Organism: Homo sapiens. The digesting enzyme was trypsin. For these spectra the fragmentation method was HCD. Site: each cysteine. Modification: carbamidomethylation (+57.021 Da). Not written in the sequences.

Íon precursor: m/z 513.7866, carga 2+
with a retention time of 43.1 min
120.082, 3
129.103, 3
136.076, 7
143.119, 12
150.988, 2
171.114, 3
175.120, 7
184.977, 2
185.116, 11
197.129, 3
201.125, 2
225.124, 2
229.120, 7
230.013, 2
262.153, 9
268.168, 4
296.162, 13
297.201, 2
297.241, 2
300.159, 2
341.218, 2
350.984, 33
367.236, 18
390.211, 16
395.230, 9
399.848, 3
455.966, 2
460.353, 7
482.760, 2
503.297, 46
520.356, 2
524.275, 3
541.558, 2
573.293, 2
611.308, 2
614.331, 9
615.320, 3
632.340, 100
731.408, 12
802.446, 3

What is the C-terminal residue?
Arginine, i.e. R.

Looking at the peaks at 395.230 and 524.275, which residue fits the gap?
The residue mass of glutamate (E) is 129.043, which matches the gap of 129.045.

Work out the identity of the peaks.
- y(5), 632.34
- y(4), 503.30
- a(4), 367.24
- y(3), 390.21
- b(3), 296.16
- y(6), 731.41
- internal AV-28, 143.12
- b(4), 395.23
- y(2), 262.15
- y(5)-18, 614.33
- y(1), 175.12
- internal VE, 229.12
- a(3), 268.17
- internal AV, 171.11
- y(7), 802.45
- a(2), 197.13
- b(5), 524.28
- internal VE-28, 201.13
- b(2), 225.12
- internal AVE, 300.16

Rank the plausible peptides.
[-17.0265]-QLAVELQSR
Confidence in the match: 99%

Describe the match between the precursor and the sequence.
Error +7.9 ppm vs. calculated m/z 513.7826.

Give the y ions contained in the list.
y1, y2, y3, y4, y5, y6 and y7.

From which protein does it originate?
Dachshund homolog 2 (DACH2, Q96NX9), residues 504 to 512.

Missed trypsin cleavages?
Zero.